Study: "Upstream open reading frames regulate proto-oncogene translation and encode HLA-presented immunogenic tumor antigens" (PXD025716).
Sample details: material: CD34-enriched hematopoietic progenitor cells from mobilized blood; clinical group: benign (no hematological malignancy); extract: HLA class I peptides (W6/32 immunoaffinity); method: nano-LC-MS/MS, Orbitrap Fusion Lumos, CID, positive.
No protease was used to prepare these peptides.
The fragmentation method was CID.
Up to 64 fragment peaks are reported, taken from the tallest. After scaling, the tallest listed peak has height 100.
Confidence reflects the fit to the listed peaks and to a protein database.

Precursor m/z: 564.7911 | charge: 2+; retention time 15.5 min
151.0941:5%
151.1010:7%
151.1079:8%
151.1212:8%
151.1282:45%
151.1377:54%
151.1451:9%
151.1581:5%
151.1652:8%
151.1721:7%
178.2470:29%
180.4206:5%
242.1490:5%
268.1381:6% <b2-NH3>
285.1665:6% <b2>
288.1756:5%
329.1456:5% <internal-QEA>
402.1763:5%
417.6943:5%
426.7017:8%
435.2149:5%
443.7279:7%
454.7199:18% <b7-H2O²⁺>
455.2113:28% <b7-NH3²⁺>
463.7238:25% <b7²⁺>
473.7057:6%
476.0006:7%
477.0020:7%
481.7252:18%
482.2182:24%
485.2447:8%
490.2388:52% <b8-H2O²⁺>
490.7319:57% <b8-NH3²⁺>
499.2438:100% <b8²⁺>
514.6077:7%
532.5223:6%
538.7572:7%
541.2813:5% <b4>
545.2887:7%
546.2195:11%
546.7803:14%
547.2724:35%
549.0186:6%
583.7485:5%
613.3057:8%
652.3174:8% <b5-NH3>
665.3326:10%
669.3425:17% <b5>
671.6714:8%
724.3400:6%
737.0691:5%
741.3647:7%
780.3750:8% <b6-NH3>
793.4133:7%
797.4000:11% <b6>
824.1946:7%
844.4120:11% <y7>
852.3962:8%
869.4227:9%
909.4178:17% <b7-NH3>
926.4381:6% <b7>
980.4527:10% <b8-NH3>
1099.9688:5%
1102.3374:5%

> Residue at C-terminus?
Residue: leucine or isoleucine (L/I).

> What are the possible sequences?
QRQQQQEAL (secure)

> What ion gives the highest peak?
The identity of the m/z 499.2438 peak is b8²⁺: the first 8 residues (QRQQQQEA), charge 2+.

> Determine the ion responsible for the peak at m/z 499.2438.
m/z 499.2438 is due to b8²⁺, that is, the first 8 residues (QRQQQQEA), charge 2+.

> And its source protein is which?
GRB10-interacting GYF protein 2 (GIGYF2, Q6Y7W6), residues 898 to 906.

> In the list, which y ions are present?
y7.